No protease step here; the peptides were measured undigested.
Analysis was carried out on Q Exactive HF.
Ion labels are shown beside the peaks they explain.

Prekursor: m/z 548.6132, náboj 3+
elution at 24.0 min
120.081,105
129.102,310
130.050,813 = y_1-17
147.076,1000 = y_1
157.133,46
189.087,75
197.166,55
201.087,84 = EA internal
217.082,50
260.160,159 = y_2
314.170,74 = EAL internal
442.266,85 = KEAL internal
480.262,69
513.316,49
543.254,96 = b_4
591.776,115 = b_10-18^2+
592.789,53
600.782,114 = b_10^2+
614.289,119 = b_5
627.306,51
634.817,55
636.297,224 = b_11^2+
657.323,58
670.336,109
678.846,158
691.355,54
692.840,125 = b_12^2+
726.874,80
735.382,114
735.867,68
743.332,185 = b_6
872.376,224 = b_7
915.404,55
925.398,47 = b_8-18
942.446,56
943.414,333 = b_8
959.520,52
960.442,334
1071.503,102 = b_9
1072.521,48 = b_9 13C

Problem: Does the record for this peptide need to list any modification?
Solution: No reportable modification.

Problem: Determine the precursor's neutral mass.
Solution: In daltons, 1642.818, from (m/z − 1.00728) × 3.

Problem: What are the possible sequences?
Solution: ERQEAEEAKEALLQ
Confidence: firm, 99%

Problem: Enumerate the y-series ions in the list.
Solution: y1 and y2.

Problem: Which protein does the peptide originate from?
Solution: Moesin (MSN, P26038), residues 392 to 405.

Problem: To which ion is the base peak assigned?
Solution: For m/z 147.076, the assignment is y_1: the last residue (Q), charge 1+.

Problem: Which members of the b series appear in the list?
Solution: b4, b5, b6, b7, b8, b9, b10, b11 and b12.